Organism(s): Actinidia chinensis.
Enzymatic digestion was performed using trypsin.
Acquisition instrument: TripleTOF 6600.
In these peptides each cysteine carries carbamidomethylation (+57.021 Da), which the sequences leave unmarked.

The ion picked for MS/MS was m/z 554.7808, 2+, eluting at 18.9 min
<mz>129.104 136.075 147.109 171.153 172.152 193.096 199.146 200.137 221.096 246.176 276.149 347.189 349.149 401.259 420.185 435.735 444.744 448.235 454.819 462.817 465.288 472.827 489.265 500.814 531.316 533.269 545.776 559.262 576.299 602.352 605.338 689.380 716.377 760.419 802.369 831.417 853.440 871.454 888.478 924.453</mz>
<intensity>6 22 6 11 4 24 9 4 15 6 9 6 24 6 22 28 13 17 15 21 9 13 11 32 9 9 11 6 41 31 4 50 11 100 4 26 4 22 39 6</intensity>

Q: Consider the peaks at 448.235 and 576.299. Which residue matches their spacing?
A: Gap of 128.064 observed, consistent with residue mass 128.059 for glutamine (Q).

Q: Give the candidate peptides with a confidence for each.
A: GYQAIQTAEK (fairly confident)

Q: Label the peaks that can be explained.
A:
- 136.075: immonium Y
- 193.096: a2
- 221.096: b2
- 347.189: y3
- 349.149: b3
- 420.185: b4
- 435.735: y8-H2O^2
- 444.744: y8^2
- 448.235: y4
- 533.269: b5
- 545.776: parent-H2O^2
- 559.262: y5-NH3
- 576.299: y5
- 689.380: y6
- 760.419: y7
- 871.454: y8-NH3
- 888.478: y8

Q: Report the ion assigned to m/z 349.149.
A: The signal at m/z 349.149 corresponds to b3, namely the first 3 residues (GYQ), charge 1+.

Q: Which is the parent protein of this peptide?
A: Programmed cell death protein (CEY00_Acc26797, A0A2R6PUG8), residues 255 to 264.

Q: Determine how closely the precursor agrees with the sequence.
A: The mass error is -8.1 ppm, as the calculated m/z is 554.7853.